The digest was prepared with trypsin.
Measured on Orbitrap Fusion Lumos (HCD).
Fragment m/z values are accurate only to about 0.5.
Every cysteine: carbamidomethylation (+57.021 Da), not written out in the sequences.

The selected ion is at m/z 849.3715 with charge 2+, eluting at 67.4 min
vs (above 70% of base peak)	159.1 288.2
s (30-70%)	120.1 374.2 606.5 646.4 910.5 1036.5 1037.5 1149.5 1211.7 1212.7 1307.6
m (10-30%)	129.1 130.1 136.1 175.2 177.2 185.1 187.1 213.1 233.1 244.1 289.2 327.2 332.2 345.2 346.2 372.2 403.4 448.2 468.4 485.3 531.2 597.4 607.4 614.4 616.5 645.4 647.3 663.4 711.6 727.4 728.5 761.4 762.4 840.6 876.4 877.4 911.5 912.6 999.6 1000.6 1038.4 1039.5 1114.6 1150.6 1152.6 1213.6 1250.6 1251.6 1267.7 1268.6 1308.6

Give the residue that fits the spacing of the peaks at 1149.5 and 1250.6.
Gap: 101.1 | Match: threonine (T) | Residue mass: 101.0

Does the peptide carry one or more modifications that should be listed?
No reportable modification.

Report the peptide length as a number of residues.
Its length is 14 residues.

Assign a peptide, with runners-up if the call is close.
  GFWGTICDDGWDIR, confident

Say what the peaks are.
y1 = 175.2, y2 = 288.2, y3 = 403.4, y5 = 646.4, y6 = 761.4, y7 = 876.4, y8 = 1036.5, y9 = 1149.5, y10 = 1250.6, y11 = 1307.6, b4 = 448.2, b2-H2O = 187.1, b5-H2O = 531.2, a2 = 177.2, b6-NH3 or y11-H2O^2 = 645.4, p-H2O^2 = 840.6, immonium F = 120.1, immonium W = 159.1, y5 13C = 647.3, y6 13C = 762.4, y7 13C = 877.4, y8 13C = 1037.5, y9 13C = 1150.6, y10 13C = 1251.6, y11 13C = 1308.6

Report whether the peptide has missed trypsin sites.
No missed cleavages.

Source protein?
Deleted in malignant brain tumors 1 protein-like (A0A913WPJ0), residues 886 to 899.

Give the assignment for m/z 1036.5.
The ion y8 gives the peak at m/z 1036.5; it corresponds to the last 8 residues (CDDGWDIR), charge 1+.

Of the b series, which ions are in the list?
b4.